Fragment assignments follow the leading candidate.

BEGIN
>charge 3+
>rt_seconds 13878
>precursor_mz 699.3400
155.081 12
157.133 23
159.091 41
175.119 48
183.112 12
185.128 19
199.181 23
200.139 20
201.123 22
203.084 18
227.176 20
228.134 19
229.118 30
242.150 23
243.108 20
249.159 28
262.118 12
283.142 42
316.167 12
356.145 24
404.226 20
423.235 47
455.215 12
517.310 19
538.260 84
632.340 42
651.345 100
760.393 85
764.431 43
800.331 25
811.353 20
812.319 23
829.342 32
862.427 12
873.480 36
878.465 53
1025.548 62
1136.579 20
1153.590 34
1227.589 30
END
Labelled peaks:
y1 +R	175.119
y3 +FT	423.235
y4 +D	538.260
y5 +L	651.345
y6 +L	764.431
y7 +N	878.465
y8 +F	1025.548
y9 +Q	1153.590
b2 +LD	229.118
b7	829.342
y9-NH3	1136.579
b7-NH3	812.319
a2	201.123
internal-LL-CO	199.181
internal-NL-CO	200.139
internal-LL	227.176
internal-NL	228.134
internal-QI	242.150
internal-NQ	243.108
internal-FN	262.118
immonium W	159.091
Leading candidate: LDDGWNQIQFNLLDFTR at M+1 [favoured, 70%] / LDDGWN[Deamidated]QIQFNLLDFTR [outside chance, 10%] / LDDGWNQ[Deamidated]IQFNLLDFTR [outside chance, 5%]
Source protein: Cilia- and flagella-associated protein 20 (CFAP20, Q9Y6A4); Residues: 125-141

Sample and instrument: Species: Homo sapiens. Experimental condition: strain: OVISE; material: cultured cells; genotype: ARID1A mutant with tet-inducible wild-type ARID1A; treatment: doxycycline (ARID1A induction); dose: 1 µg/ml; time: 96 h; medium: RPMI 1640 with 10% fetal calf serum. Proteolysis was carried out with trypsin. Fragmentation: HCD.